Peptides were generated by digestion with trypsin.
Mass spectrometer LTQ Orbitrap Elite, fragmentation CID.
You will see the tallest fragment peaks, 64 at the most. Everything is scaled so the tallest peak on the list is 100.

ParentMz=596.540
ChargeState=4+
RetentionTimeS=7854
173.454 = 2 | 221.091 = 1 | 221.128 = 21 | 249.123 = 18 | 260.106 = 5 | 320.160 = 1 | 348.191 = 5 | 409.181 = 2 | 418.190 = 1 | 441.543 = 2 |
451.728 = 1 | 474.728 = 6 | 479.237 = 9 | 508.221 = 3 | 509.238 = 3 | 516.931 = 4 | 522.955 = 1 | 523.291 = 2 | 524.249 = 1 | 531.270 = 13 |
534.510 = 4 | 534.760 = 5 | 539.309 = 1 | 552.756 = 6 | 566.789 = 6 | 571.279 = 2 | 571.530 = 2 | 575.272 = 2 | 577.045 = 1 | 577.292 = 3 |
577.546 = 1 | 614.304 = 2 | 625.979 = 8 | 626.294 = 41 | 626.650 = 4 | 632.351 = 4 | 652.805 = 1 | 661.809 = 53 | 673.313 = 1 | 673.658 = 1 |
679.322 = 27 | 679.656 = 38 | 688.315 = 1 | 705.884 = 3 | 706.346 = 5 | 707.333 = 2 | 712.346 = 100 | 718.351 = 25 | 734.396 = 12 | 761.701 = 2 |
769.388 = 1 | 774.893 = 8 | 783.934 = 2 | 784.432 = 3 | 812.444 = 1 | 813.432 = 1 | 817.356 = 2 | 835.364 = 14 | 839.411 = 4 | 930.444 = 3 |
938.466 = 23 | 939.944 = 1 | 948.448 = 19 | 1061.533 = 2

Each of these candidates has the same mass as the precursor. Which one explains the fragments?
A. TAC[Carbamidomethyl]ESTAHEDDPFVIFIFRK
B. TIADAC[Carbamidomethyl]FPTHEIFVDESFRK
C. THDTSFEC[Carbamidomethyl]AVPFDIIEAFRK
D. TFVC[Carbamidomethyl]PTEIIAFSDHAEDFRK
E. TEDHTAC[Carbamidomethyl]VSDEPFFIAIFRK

D - TFVC[Carbamidomethyl]PTEIIAFSDHAEDFRK. b and y ion matches: 0 for A, 0 for B, 0 for C, 21 for D and 1 for E.

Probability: 99%
Interpreted peaks:
451.728,y7²⁺
509.238,y8²⁺ +D
552.756,y9²⁺ +S
626.294,y10²⁺ +F
661.809,y11²⁺ +A
441.543,y11³⁺
718.351,y12²⁺ +I
479.237,y12³⁺
774.893,y13²⁺ +I
516.931,y13³⁺
839.411,y14²⁺ +E
938.466,y16²⁺ +PT
625.979,y16³⁺
679.322,y17³⁺ +C[Carbamidomethyl]
712.346,y18³⁺ +V
534.510,y18⁴⁺
571.279,y19⁴⁺ +F
249.123,b2 +TF
348.191,b3 +V
508.221,b4 +C[Carbamidomethyl]
835.364,b7 +PTE
948.448,b8 +I
1061.533,b9 +I
652.805,y11-H2O²⁺
688.315,b6-H2O
817.356,b7-H2O
930.444,b8-H2O
221.128,a2
260.106,int VC[Carbamidomethyl]
534.760,y18⁴⁺ isotope
571.530,y19⁴⁺ isotope
679.656,y17³⁺ isotope